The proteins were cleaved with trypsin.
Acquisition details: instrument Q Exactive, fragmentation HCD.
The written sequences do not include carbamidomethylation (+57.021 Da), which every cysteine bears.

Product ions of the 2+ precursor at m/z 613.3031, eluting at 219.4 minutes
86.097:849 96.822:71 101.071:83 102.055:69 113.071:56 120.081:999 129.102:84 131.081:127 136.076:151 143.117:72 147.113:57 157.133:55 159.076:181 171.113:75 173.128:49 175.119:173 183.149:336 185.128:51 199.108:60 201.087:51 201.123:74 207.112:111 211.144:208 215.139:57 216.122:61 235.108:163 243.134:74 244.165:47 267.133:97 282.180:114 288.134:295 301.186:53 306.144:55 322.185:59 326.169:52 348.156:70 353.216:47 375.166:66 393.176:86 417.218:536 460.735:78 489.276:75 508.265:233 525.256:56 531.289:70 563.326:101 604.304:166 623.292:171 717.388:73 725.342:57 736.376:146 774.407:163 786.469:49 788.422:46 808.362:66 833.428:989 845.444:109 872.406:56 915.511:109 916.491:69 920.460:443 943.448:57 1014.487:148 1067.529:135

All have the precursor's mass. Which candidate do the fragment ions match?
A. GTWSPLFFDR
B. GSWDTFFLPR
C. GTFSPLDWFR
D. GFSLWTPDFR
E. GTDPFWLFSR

Choose C, GTFSPLDWFR.

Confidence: 99%
Ions assigned:
86.097: immonium L/I
120.081: immonium F
131.081: a2
159.076: b2
175.119: y1
183.149: int PL-28
207.112: int FS-28
211.144: int PL
235.108: int FS
288.134: b3-18
306.144: b3
322.185: y2
326.169: int PLD
375.166: b4-18
393.176: b4
417.218: y6(2+)
460.735: y7(2+)
508.265: y3
623.292: y4
736.376: y5
833.428: y6
920.460: y7
1067.529: y8